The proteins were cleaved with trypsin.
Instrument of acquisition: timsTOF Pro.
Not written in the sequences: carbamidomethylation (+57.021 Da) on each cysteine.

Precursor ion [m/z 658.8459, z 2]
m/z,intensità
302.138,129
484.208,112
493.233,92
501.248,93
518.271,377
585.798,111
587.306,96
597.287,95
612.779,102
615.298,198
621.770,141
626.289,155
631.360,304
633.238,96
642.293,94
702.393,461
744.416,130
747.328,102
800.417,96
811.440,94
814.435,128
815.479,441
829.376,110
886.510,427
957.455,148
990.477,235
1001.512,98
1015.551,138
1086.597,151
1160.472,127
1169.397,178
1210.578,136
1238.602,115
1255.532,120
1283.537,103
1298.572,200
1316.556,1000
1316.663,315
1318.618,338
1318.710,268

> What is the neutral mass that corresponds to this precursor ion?
1315.677 Da, calculated as (m/z − 1.00728) × 2.

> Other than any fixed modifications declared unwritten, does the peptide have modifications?
None to report.

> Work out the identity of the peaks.
518.271 [y5], 631.360 [y6], 702.393 [y7], 815.479 [y8], 886.510 [y9], 1015.551 [y10], 1086.597 [y11], 302.138 [b3], 615.298 [b6], 501.248 [y5-NH3], 484.208 [b5-H2O], 597.287 [b6-H2O], 587.306 [a6]

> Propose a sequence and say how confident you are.
* TEAEALAIANGTR [firm, 99%]

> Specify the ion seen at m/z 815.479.
m/z 815.479 is assigned as y8, that is, the last 8 residues (LAIANGTR), charge 1+.

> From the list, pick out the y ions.
y5, y6, y7, y8, y9, y10 and y11.

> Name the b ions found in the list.
b3 and b6.

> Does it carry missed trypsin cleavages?
No missed cleavages.